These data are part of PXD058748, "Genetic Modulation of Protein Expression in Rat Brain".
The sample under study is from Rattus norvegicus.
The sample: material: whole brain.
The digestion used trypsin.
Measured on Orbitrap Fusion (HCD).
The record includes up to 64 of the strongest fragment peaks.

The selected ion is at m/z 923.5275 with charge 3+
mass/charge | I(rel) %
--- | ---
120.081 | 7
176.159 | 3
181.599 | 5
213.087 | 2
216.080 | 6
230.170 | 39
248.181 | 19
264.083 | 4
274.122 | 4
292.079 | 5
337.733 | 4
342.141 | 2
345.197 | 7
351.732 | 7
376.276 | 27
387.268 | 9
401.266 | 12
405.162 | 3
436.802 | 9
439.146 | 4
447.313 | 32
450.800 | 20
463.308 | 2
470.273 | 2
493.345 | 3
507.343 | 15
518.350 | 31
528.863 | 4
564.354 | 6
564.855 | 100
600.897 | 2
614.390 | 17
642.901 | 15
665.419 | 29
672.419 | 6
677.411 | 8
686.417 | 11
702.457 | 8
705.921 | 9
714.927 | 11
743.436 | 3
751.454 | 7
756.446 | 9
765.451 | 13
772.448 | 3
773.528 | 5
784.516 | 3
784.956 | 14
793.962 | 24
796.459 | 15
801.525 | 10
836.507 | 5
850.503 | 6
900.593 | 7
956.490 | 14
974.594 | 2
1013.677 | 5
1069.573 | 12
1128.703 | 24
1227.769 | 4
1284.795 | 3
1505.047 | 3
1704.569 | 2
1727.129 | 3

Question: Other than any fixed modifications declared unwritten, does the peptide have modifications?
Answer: The answer is yes: a TMT 6/10/11-plex tag on the N-terminus, a TMT 6/10/11-plex tag on K2, carbamidomethylation on C15 and a TMT 6/10/11-plex tag on K20.

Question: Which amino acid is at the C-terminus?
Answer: Lysine [K].

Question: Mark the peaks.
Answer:
y1 +K(tmt): 376.28
y2 +A: 447.31
y3 +A: 518.35
y4 +F: 665.42
y5 +M: 796.46
y6 +C(cam): 956.49
y7 +L: 1069.57
b1 +(tmt)-D: 345.20
b2 +K(tmt): 702.46
b2²⁺: 351.73
b3 +V: 801.53
b3²⁺: 401.27
b4 +V: 900.59
b4²⁺: 450.80
b5 +L: 1013.68
b5²⁺: 507.34
b6 +D: 1128.70
b6²⁺: 564.86
b7 +V: 1227.77
b7²⁺: 614.39
b8 +G: 1284.80
b8²⁺: 642.90
b9²⁺ +S: 686.42
b10²⁺ +G: 714.93
b11²⁺ +T: 765.45
b12²⁺ +G: 793.96
b13²⁺ +I: 850.50
b9-H2O²⁺: 677.41
b10-H2O²⁺: 705.92
b11-H2O²⁺: 756.45
b12-H2O²⁺: 784.96
a3: 773.53
internal C(cam)M-CO: 264.08
internal LC(cam): 274.12
internal C(cam)M: 292.08
internal LC(cam)M: 405.16
internal C(cam)MF: 439.15
immonium F: 120.08
intact tag: 230.17

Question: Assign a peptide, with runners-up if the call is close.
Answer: (tmt)-DK(tmt)VVLDVGSGTGILC(cam)MFAAK(tmt) - confident, 99%

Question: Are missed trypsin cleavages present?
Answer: 1 altogether: after K2.